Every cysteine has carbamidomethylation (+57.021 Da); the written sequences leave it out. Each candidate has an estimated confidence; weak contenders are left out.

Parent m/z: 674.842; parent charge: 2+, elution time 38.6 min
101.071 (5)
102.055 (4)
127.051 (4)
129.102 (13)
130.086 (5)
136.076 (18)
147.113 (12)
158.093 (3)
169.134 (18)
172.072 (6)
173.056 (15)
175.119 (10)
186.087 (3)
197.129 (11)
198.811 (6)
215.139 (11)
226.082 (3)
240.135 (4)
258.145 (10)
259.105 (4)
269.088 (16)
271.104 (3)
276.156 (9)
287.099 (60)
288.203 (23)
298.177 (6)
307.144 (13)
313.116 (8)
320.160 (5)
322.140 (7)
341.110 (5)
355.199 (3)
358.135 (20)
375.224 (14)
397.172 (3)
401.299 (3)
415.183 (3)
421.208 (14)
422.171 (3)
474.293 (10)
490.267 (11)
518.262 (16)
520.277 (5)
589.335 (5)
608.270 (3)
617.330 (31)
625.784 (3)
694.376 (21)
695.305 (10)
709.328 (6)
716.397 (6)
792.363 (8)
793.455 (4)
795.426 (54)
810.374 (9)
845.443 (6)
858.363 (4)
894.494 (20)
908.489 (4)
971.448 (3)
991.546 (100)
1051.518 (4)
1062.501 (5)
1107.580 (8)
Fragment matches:
147.113 → y1 +K
276.156 → y2 +E
375.224 → y3 +V
474.293 → y4 +V
694.376 → y6 +GY
795.426 → y7 +T
894.494 → y8 +V
991.546 → y9 +P
617.330 → y12²⁺ +GNA
173.056 → b2 +DG
287.099 → b3 +N
358.135 → b4 +A
129.102 → y1-H2O
130.086 → y1-NH3
258.145 → y2-H2O
269.088 → b3-H2O
341.110 → b4-NH3
695.305 → b8-NH3
858.363 → b9-NH3
259.105 → a3
158.093 → int. NA-CO
169.134 → int. PV-CO
172.072 → int. GN
186.087 → int. NA
197.129 → int. PV
298.177 → int. PVT
320.160 → int. GYV
322.140 → int. TGY
355.199 → int. PVTG
421.208 → int. VTGY
518.262 → int. PVTGY
102.055 → imm(E)
136.076 → imm(Y)
Suggested sequence: DGNAPVTGYVVEK - very high, 99%
Molecular formula: C59H93N15O21 | Theoretical neutral mass: 1347.6670 Da | Matched intensity: 74% | Backbone bonds with an ion: 11 of 12 | Stretches of unproven order: G8-Y9

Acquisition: The material is from Schistosoma mansoni. Conditions of this sample: material: esophageal fragment; time: adult, 45 days after mouse infection. The proteins underwent trypsin digestion.